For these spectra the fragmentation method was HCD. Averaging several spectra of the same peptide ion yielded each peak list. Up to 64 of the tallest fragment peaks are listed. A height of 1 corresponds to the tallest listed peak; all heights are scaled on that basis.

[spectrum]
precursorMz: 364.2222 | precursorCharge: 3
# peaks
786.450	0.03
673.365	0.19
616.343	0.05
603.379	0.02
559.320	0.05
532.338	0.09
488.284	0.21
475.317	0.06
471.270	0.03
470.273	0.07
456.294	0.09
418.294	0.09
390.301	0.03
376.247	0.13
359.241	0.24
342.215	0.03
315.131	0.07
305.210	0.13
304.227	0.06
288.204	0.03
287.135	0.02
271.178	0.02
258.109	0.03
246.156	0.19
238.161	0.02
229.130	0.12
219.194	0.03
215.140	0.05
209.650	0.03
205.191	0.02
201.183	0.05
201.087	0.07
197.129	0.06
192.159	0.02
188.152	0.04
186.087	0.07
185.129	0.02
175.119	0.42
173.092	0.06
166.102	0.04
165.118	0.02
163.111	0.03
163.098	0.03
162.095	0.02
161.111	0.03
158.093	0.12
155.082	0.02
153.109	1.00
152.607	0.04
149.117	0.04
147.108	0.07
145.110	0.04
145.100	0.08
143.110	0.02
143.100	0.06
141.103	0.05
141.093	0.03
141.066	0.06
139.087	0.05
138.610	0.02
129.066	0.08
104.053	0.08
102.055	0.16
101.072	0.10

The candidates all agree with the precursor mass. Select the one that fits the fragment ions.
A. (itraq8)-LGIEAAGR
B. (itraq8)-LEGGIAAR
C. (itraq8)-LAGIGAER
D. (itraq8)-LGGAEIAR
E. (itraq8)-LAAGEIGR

Choose D, (itraq8)-LGGAEIAR.

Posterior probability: 99%
Fragment annotation:
- Imm-E, 102.06
- y1-17, 158.09
- y1, 175.12
- int GGA, 186.09
- y2-17, 229.13
- y2, 246.16
- int GAE, 258.11
- cleaved tag, 305.21
- int GGAE, 315.13
- y3-17, 342.22
- y3, 359.24
- a1, 390.30
- b1, 418.29
- y4-18, 470.27
- y4-18 isotope, 471.27
- b2, 475.32
- y4, 488.28
- b3, 532.34
- y5, 559.32
- b4, 603.38
- y6, 616.34
- y7, 673.37